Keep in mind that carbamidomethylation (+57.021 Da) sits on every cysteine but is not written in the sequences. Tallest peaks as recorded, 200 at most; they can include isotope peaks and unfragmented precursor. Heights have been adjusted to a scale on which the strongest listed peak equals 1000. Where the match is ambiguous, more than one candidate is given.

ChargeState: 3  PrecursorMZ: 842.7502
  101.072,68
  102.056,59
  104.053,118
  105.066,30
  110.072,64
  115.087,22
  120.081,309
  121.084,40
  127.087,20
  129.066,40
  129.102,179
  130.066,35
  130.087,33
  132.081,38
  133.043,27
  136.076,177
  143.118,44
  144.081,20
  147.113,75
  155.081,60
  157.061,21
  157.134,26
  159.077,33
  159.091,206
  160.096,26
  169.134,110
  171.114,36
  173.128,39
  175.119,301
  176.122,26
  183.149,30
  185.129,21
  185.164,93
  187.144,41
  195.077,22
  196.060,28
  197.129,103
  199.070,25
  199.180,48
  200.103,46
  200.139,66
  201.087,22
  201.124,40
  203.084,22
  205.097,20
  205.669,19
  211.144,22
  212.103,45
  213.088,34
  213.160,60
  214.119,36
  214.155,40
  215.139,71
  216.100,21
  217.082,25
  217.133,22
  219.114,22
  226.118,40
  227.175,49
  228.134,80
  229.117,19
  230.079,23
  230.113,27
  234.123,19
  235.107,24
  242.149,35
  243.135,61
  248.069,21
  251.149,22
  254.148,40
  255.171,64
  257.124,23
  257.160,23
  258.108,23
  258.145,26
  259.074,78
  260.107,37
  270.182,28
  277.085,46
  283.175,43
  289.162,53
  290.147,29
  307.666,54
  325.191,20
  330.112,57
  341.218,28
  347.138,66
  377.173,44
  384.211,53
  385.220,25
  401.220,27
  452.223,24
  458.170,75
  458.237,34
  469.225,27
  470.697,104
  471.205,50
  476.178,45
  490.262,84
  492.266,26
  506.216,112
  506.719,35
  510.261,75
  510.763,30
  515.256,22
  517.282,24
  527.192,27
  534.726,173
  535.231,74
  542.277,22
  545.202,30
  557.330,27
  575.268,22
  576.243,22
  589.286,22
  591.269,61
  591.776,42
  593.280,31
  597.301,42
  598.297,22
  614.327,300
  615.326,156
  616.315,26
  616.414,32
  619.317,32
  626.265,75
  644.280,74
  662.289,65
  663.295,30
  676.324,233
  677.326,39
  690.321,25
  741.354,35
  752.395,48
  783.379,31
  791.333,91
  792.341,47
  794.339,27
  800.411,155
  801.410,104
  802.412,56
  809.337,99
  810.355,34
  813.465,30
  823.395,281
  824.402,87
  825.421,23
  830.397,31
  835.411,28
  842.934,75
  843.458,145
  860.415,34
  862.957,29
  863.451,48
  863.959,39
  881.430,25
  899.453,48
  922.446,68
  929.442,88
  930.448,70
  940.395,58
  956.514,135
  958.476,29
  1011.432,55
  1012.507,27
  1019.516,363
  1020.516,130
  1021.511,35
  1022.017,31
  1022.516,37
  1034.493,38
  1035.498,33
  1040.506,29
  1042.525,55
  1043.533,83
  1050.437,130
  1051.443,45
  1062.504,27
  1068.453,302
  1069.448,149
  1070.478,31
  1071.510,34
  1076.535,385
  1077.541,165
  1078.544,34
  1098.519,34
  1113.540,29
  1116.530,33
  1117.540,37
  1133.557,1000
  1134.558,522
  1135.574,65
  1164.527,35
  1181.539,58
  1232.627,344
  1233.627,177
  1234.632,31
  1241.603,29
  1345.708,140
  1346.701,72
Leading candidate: EM(+15.99)AQSVFMAGILVGGPVFGELSDR
Certainty: 99%
Runners-up: none found
Chemical formula: C111H176N28O35S2 | Calculated monoisotopic mass: 2525.2294 Da | Mass error: -0.3 ppm | Share of listed intensity explained: 59% | Protein: Organic anion transporter 3 (Slc22a8, O88909) | Residues whose order the peaks leave open: E1-M2, A3-Q4, S5-V6
Interpreted peaks:
m/z 101.072: imm(Q)
m/z 102.056: a1
m/z 104.053: imm(M)
m/z 120.081: imm(F)
m/z 121.084: imm(F) 13C
m/z 127.087: internal GP-CO
m/z 129.066: internal AG
m/z 143.118: internal GI-CO
m/z 155.081: internal GP
m/z 169.134: internal PV-CO
m/z 171.114: internal GI
m/z 173.128: internal LS-CO
m/z 175.119: y1
m/z 176.122: y1 13C
m/z 185.164: internal LV-CO
m/z 197.129: internal PV
m/z 199.180: internal IL-CO
m/z 200.103: internal AQ
m/z 201.124: internal LS
m/z 203.084: internal MA
m/z 205.097: internal FG
m/z 212.103: internal GGP
m/z 213.088: b2-CH4SO
m/z 213.160: internal LV
m/z 214.119: internal VGG
m/z 215.139: internal EL-CO
m/z 216.100: internal QS
m/z 227.175: internal IL
m/z 242.149: internal AGI
m/z 243.135: internal EL
m/z 254.148: internal GPV
m/z 259.074: b2-H2O
m/z 260.107: internal MAG
m/z 270.182: internal LVG
m/z 277.085: b2
m/z 290.147: y2
m/z 330.112: b3-H2O
m/z 347.138: internal M(+15.99)AQ
m/z 377.173: y3
m/z 401.220: internal GPVF
m/z 458.170: b4-H2O
m/z 476.178: b4
m/z 490.262: y4
m/z 510.261: y9 2+
m/z 510.763: y9 2+ 13C
m/z 545.202: b5-H2O
m/z 619.317: y5
m/z 644.280: b6-H2O
m/z 662.289: b6
m/z 663.295: b6 13C
m/z 676.324: y6
m/z 677.326: y6 13C
m/z 791.333: b7-H2O
m/z 792.341: b7-H2O 13C
m/z 809.337: b7
m/z 823.395: y7
m/z 824.402: y7 13C
m/z 922.446: y8
m/z 940.395: b8
m/z 1011.432: b9
m/z 1019.516: y9
m/z 1020.516: y9 13C
m/z 1021.511: y9 13C2
m/z 1022.516: y9 13C3
m/z 1050.437: b10-H2O
m/z 1051.443: b10-H2O 13C
m/z 1068.453: b10
m/z 1069.448: b10 13C
m/z 1076.535: y10
m/z 1077.541: y10 13C
m/z 1078.544: y10 13C2
m/z 1116.530: y11-NH3
m/z 1117.540: b11-CH4SO
m/z 1133.557: y11
m/z 1134.558: y11 13C
m/z 1164.527: b11-NH3
m/z 1181.539: b11
m/z 1232.627: y12
m/z 1233.627: y12 13C
m/z 1234.632: y12 13C2
m/z 1345.708: y13
m/z 1346.701: y13 13C

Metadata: The material is from Mus musculus. Recorded for this sample: genotype: wild type; material: kidney; extract: integral membrane fraction (carbonate-extracted); time: adult. The sample was digested using trypsin.